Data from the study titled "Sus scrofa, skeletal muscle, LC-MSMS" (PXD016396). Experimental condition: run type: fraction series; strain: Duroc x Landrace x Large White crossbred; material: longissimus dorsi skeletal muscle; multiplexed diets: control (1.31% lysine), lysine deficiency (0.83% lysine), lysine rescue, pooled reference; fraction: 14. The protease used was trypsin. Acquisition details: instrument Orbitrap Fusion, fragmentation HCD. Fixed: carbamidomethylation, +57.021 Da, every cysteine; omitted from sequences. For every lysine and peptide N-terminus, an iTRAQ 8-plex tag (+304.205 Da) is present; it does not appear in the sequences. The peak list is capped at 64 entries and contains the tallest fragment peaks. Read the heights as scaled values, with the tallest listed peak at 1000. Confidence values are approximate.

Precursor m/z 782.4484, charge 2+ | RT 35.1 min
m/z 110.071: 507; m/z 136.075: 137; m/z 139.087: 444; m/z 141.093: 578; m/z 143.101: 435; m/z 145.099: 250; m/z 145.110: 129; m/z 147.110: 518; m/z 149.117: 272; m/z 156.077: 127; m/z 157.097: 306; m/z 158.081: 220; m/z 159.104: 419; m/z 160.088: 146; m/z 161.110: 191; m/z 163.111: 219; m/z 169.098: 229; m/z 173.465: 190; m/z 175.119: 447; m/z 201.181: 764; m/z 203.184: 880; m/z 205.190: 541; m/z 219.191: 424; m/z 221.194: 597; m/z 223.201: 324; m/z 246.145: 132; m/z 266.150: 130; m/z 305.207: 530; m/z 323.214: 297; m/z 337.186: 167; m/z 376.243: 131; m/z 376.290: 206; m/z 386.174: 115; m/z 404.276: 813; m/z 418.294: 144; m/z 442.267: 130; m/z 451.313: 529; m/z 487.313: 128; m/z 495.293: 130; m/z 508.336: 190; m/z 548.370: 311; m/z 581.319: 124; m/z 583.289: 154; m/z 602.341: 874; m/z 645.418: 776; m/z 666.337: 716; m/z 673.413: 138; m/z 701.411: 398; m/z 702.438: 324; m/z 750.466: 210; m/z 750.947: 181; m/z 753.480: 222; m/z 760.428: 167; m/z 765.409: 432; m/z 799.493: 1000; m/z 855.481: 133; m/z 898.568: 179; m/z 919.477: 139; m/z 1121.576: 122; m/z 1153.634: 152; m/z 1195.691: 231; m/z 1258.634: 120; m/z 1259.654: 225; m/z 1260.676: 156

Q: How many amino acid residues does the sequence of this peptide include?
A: The peptide has 9 residues.

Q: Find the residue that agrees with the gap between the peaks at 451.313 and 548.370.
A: The spacing comes out at 97.057. That corresponds to proline (P), residue mass 97.053.

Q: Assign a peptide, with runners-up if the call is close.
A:
#1 VM(ox)DVPGPPK, 99%

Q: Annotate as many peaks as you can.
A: 451.313 [y(1)] | 548.370 [y(2)] | 645.418 [y(3)] | 702.438 [y(4)] | 799.493 [y(5)] | 898.568 [y(6)] | 404.276 [b(1)] | 666.337 [b(3)] | 765.409 [b(4)] | 919.477 [b(6)] | 487.313 [b(2)-CH4SO] | 602.341 [b(3)-CH4SO] | 701.411 [b(4)-CH4SO] | 855.481 [b(6)-CH4SO] | 305.207 [cleaved tag]